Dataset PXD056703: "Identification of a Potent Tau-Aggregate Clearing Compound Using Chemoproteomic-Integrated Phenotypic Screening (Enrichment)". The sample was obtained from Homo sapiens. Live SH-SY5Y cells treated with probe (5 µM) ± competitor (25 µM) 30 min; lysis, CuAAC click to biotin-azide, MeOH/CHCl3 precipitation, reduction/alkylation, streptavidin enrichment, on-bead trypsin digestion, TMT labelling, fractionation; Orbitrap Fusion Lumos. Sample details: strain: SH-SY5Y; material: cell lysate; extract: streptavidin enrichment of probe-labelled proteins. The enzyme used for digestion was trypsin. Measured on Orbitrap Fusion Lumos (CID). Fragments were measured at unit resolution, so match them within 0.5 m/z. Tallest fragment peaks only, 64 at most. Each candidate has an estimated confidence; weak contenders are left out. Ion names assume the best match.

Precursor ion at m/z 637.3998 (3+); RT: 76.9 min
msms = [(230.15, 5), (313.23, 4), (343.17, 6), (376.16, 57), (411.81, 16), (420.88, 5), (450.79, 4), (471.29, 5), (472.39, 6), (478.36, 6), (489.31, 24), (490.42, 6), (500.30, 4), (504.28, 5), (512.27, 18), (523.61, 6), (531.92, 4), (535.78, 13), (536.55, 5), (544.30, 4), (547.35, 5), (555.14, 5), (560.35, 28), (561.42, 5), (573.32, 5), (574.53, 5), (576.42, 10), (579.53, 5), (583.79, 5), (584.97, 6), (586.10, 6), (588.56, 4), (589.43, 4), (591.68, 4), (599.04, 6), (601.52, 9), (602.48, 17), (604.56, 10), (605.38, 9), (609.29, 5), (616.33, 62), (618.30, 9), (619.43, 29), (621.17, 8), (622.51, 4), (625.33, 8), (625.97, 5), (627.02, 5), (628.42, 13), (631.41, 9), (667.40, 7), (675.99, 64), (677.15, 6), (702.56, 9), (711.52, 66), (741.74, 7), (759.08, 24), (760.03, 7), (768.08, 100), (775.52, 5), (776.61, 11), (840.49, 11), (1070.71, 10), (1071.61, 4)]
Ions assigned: y1 = 376.16; y2 = 489.31; y3 = 560.35; y4 = 631.41; y8 = 1070.71; y8(2+) = 535.78; b6 = 840.49; b9(2+) = 576.42; b11(2+) = 675.99; b12(2+) = 711.52; b13(2+) = 768.08; y2-H2O = 471.29; b12-H2O(2+) = 702.56; b13-H2O(2+) = 759.08; y2 M+1 = 490.42; y3 M+1 = 561.42; y8 M+1 = 1071.61
Leading candidate: K(+229.16)NPASLPLTQAALK(+229.16) (85%); else (+229.16)-KNPASLPLTQAALK(+229.16) (10%)
Mass error: +0.5 ppm | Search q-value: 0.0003 | Species: Homo sapiens | Observed mass: 1909.178 Da | Order not fixed by the main ion series: K1-L6, P7-T9